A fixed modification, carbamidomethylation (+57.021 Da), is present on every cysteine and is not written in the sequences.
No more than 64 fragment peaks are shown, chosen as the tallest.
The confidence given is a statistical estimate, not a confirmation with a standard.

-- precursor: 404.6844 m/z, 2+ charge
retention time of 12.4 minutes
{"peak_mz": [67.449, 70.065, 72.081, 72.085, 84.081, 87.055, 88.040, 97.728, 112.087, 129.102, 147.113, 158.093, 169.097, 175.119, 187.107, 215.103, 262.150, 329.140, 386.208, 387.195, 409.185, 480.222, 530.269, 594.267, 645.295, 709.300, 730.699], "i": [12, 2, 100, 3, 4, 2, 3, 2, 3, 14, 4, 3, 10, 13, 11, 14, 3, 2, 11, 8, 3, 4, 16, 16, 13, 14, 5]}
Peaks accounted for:
72.081,imm(V)
87.055,imm(N)
88.040,imm(D)
112.087,imm(R-NH3)
158.093,y1-NH3
175.119,y1
187.107,a2
215.103,b2
262.150,y2
329.140,b3
409.185,y3
480.222,y4
530.269,y5-CH4SO
594.267,y5
645.295,y6-CH4SO
709.300,y6
Possible sequences: {"VDNAM[+15.9949]SR": "secure"}
Molecular formula: C30H53N11O13S; Calculated monoisotopic mass: 807.3545 Da; Precursor mass error: -0.3 ppm; Matched intensity: 74%; Bonds covered: 6 of 6; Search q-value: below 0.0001; Source protein: Retinoblastoma-associated protein (RB1, P06400)

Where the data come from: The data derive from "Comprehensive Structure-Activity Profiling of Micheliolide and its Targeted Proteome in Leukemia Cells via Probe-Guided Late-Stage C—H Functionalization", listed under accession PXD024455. This sample is of Homo sapiens origin. The sample: strain: M9-ENL1; material: cell lysate; extract: neutravidin pull-down with biotinylated micheliolide probe. Digestion enzyme: trypsin. Which instrument and fragmentation? Q Exactive Plus and HCD.